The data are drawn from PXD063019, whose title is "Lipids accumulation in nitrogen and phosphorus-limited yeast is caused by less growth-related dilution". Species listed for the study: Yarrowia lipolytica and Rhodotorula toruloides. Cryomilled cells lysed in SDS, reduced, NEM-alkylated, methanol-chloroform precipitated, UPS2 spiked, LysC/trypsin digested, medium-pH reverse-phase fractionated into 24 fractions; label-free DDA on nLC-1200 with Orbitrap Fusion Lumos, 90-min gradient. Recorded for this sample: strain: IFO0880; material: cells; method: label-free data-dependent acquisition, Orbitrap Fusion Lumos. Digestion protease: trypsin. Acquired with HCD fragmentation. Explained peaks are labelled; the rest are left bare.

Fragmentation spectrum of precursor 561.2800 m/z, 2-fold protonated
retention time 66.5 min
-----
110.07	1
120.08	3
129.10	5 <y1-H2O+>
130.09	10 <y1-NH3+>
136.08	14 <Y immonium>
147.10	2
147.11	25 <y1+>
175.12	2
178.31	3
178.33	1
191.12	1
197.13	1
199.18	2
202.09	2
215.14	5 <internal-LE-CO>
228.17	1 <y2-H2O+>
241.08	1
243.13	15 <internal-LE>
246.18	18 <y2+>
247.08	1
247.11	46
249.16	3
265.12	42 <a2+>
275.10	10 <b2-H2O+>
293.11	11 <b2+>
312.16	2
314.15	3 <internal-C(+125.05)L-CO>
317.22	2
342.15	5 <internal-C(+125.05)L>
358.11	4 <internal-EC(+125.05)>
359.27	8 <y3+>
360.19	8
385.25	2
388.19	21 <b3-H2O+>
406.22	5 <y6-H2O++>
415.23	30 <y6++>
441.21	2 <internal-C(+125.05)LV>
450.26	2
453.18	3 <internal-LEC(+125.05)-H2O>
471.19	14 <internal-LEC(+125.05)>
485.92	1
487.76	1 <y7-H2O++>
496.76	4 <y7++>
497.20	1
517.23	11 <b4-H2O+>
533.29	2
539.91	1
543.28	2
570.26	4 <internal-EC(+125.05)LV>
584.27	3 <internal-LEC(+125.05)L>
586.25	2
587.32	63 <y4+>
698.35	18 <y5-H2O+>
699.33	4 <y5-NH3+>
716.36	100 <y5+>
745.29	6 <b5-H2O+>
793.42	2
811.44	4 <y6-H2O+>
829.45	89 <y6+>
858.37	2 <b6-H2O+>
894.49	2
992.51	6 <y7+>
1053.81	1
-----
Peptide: EYLEC(+125.05)LVK (confidence 99%)
Modifications: N-ethylmaleimide on C5
Molecular formula: C51H80N10O16S
Precursor error: -1.8 ppm
Bonds covered: 7 of 7
Observed mass: 1120.545 Da